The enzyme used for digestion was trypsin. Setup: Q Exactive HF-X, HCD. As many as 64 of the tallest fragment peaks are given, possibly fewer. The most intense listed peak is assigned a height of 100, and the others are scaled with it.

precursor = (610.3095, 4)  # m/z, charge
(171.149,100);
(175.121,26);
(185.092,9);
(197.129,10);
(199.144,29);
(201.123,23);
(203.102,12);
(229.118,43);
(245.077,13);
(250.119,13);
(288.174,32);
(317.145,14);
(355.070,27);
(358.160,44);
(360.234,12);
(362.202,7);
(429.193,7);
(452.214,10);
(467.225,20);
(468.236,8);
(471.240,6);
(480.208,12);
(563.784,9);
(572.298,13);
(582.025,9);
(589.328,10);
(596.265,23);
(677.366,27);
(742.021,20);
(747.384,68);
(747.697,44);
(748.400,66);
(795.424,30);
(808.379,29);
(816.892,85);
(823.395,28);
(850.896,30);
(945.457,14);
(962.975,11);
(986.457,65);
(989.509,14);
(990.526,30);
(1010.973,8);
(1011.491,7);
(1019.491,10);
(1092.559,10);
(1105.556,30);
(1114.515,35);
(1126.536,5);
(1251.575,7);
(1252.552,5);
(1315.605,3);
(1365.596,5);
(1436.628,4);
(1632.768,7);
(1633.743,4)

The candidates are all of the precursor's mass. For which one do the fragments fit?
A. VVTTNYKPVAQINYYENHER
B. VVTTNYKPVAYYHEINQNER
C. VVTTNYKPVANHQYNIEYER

Pick C, VVTTNYKPVANHQYNIEYER.

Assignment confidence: very strong
Ion assignments: a2 = 171.149 | y1 = 175.121 | b2 = 199.144 | internal-TTN = 317.145 | y3 = 467.225 | internal-TTNY = 480.208 | y4 = 596.265 | y13-NH3 2+ = 808.379 | y13 2+ = 816.892 | y6 = 823.395 | y7 = 986.457 | y16-NH3 2+ = 1010.973 | y16 2+ = 1019.491 | y8 = 1114.515 | y9 = 1251.575 | y13 = 1632.768